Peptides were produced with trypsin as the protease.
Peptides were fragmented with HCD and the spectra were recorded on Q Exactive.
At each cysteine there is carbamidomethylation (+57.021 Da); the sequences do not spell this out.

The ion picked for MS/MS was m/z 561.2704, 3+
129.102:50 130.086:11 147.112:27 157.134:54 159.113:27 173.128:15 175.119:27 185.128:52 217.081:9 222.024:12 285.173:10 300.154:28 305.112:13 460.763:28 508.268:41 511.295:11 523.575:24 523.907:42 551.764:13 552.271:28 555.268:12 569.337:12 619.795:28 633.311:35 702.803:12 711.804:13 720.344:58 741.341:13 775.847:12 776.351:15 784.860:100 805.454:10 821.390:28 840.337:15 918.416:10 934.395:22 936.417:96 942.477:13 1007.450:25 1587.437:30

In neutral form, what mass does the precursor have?
1680.789 Da, calculated as (m/z − 1.00728) × 3.

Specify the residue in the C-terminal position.
It is lysine (K).

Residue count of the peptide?
15 residues long.

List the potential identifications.
ISNEHGSDICHATLK
Confidence: 99%
Alternatives: none

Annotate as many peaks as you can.
* 129.102 = y1-H2O
* 130.086 = y1-NH3
* 147.112 = y1
* 173.128 = a2
* 285.173 = y5^2
* 523.575 = y14^3
* 523.907 = y14^3 M+1
* 555.268 = p-H2O^3
* 569.337 = y5
* 619.795 = y11^2
* 702.803 = b13-H2O^2
* 711.804 = b13^2
* 741.341 = y13^2
* 775.847 = y14-H2O^2
* 776.351 = y14-NH3^2
* 784.860 = y14^2
* 840.337 = b8